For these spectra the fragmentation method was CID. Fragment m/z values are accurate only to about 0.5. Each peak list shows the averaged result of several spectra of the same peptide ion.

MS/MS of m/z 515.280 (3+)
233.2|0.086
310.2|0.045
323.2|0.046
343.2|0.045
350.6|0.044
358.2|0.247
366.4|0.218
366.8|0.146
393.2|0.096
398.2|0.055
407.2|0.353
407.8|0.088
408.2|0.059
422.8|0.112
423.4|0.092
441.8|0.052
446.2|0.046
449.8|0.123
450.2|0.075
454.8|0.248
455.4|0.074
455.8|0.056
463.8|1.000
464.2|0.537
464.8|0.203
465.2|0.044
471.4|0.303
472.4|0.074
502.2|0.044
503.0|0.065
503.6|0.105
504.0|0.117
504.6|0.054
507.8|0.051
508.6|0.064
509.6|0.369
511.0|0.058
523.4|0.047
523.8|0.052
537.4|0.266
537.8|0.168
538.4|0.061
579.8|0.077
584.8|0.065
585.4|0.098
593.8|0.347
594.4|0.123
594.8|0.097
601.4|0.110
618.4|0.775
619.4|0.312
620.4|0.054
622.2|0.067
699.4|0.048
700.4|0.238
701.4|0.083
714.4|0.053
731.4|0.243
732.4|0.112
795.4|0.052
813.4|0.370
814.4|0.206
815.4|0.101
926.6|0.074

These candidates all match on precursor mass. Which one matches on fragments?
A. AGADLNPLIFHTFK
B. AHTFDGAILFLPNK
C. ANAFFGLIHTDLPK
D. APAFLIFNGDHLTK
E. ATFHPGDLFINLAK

Pick B, AHTFDGAILFLPNK.

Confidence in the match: 0.99
Annotated peaks: b(3)+ at 310.2 | b(7)++ at 350.6 | y(3)+ at 358.2 | y(6)++ at 366.4 | b(8)++ at 407.2 | y(7)++ at 422.8 | b(9)-H2O++ at 454.8 | b(9)++ at 463.8 | y(4)+ at 471.4 | y(4)+ iso1 at 472.4 | precursor-H2O+++ at 509.6 | b(10)++ at 537.4 | b(11)++ at 593.8 | y(5)-NH3+ at 601.4 | y(5)+ at 618.4 | y(5)+ iso1 at 619.4 | b(13)++ at 699.4 | b(7)+ at 700.4 | b(7)+ iso1 at 701.4 | y(6)-NH3+ at 714.4 | y(6)+ at 731.4 | y(6)+ iso1 at 732.4 | b(8)-H2O+ at 795.4 | b(8)+ at 813.4 | b(8)+ iso1 at 814.4 | b(9)+ at 926.6